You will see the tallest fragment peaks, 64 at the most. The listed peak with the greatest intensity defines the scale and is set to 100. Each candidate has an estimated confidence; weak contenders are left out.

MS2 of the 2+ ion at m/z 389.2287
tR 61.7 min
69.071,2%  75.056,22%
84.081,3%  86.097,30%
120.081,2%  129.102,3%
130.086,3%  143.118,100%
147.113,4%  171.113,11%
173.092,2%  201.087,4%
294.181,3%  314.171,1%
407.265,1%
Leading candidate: GIAELFK
Confidence: 0.99
Calculated monoisotopic mass: 776.4432 Da; Error: -0.5 ppm; Matched intensity: 87%; Bond coverage: 4 of 6; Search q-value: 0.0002; Precursor neutral mass: 776.443 Da; Order taken from the database: G1-I2, A3-E4
Peak annotations: Imm-K-NH3 at 84.081, Imm-L/I at 86.097, Imm-F at 120.081, y1-H2O at 129.102, y1-NH3 at 130.086, a2 at 143.118, y1 at 147.113, b2 at 171.113, internal-AE-CO at 173.092, internal-AE at 201.087, y2 at 294.181, internal-IAE at 314.171, y3 at 407.265

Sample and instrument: Species of origin: Priestia megaterium NBRC 15308 = ATCC 14581. Sample conditions: strain: NBRC 15308 (ATCC 14581). The proteins were cleaved with trypsin. The peptides were measured on Q Exactive.